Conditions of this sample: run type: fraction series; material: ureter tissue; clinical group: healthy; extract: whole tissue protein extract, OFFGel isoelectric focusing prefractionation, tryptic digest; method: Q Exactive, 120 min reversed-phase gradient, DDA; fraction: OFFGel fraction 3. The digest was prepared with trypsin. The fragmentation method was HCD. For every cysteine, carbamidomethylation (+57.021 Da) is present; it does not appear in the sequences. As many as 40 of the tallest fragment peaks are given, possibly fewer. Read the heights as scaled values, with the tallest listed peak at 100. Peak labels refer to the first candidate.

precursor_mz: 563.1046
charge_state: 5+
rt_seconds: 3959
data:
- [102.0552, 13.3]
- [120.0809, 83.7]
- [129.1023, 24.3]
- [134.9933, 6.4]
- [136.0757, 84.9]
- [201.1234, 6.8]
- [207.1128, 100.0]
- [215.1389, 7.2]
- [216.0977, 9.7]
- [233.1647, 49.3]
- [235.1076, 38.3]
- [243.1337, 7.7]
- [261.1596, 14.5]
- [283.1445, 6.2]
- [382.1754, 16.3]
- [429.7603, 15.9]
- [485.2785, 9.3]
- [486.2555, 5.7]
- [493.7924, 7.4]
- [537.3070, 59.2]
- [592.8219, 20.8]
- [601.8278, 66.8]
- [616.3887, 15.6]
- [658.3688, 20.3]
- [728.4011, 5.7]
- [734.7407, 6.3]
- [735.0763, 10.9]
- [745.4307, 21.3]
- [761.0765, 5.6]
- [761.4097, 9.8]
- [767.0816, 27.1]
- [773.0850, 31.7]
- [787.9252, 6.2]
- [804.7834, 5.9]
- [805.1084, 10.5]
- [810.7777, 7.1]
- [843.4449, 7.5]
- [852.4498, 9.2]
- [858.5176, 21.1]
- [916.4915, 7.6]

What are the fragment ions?
616.3887 → y5
745.4307 → y6 +E
858.5176 → y7 +L
429.7603 → y7(2+)
493.7924 → y8(2+) +Q
537.3070 → y9(2+) +S
601.8278 → y10(2+) +E
658.3688 → y11(2+) +L
787.9252 → y14(2+) +TGT
852.4498 → y15(2+) +E
916.4915 → y16(2+) +K
734.7407 → y20(3+)
773.0850 → y21(3+) +D
810.7777 → y22(3+) +L
235.1076 → b2 +AY
382.1754 → b3 +F
129.1023 → y1-H2O
728.4011 → y6-NH3
485.2785 → y8-NH3(2+)
592.8219 → y10-H2O(2+)
843.4449 → y15-H2O(2+)
207.1128 → a2
201.1234 → int(SL)
215.1389 → int(TL)
216.0977 → int(SQ)
233.1647 → int(FL-CO)
243.1337 → int(LE)
261.1596 → int(FL)
102.0552 → immonium E
120.0809 → immonium F
136.0757 → immonium Y
735.0763 → y20(3+) isotope

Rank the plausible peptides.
{"AYFLDGSLLKETGTLESQLEANKRK": "99%"}